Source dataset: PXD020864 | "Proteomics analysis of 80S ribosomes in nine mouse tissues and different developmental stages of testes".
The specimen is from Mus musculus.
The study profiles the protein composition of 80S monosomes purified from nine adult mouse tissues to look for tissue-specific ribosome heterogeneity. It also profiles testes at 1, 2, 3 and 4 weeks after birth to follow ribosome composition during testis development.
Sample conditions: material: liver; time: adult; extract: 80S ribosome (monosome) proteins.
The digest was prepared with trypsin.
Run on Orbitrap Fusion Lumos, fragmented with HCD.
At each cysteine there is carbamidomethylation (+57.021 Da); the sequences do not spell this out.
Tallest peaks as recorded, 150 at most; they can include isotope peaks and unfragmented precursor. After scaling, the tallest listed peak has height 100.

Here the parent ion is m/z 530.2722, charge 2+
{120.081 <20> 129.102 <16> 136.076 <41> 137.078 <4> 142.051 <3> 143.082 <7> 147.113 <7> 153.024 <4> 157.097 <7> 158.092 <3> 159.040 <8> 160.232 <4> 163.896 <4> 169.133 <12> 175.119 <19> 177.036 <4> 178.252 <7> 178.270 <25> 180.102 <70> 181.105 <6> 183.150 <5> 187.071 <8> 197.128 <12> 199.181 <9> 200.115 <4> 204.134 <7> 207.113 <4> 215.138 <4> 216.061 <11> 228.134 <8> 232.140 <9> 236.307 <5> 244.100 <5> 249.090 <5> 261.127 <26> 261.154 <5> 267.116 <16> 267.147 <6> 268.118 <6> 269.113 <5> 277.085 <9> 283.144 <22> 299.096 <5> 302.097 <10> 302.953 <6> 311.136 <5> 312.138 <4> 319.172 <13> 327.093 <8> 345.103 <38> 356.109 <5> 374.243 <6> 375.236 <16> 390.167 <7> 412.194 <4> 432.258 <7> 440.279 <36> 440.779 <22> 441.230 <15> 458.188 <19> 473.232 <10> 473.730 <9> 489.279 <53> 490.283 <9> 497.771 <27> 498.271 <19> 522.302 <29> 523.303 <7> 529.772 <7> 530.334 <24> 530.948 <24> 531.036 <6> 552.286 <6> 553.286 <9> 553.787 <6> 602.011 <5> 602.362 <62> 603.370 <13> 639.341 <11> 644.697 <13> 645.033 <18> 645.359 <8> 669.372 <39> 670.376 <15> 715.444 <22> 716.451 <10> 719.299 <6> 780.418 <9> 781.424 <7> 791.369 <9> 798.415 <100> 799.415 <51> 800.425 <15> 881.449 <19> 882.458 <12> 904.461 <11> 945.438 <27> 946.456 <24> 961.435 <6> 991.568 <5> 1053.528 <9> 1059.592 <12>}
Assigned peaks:
- 175.119: y1
- 232.140: y2
- 319.172: y3
- 432.258: y4
- 489.279: y5
- 602.362: y6
- 715.444: y7
- 159.040: b1
- 216.061: b2
- 345.103: b3
- 458.188: b4
- 158.092: y1-NH3
- 327.093: b3-H2O
- 490.283: y5 iso1
- 603.370: y6 iso1
- 716.451: y7 iso1
Proposed sequence: [+43.0058]-DGEIIGLSGR
How sure: fairly high
Modified residues: carbamylation on the N-terminus
Intensity explained: 21%
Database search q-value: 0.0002
Measured neutral mass: 1058.530 Da
Residues whose order the peaks leave open: none